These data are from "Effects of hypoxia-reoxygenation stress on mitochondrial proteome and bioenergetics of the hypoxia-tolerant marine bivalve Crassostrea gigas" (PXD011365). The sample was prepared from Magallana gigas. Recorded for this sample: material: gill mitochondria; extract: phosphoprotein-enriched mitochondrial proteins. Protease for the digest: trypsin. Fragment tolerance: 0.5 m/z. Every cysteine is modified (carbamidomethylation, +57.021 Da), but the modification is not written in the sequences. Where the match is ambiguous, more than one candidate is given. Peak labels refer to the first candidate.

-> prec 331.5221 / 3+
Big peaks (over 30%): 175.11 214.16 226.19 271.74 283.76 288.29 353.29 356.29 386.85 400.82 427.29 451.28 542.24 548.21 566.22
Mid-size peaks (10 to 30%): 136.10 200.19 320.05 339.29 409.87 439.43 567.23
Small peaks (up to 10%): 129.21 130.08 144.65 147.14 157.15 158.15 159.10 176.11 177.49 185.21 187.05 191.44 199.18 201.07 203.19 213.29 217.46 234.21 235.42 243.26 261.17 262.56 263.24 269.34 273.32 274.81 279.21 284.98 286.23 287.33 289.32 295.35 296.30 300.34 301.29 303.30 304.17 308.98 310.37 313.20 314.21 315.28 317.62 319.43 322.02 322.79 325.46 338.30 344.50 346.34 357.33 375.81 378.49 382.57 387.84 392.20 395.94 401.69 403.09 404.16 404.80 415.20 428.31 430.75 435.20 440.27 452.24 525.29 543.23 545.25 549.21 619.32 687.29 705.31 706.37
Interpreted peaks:
175.11 → y1 +R
288.29 → y2 +L
144.65 → y2^2
451.28 → y3 +Y
566.22 → y4 +D
283.76 → y4^2
375.81 → y6^2 +LA
356.29 → b3 +KNL
427.29 → b4 +A
214.16 → b4^2
542.24 → b5 +D
271.74 → b5^2
705.31 → b6 +Y
353.29 → b6^2
409.87 → b7^2 +L
338.30 → b3-18
339.29 → b3-17
226.19 → y3^2 or b2-17
325.46 → precursor-18^3
136.10 → immonium Y
357.33 → b3 M+1
428.31 → b4 M+1
452.24 → y3 M+1
543.23 → b5 M+1
567.23 → y4 M+1
706.37 → b6 M+1
Top candidate: KNLADYLR
P(correct): 99%
Share of listed intensity explained: 66%
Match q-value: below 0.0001
Neutral mass: 991.544 Da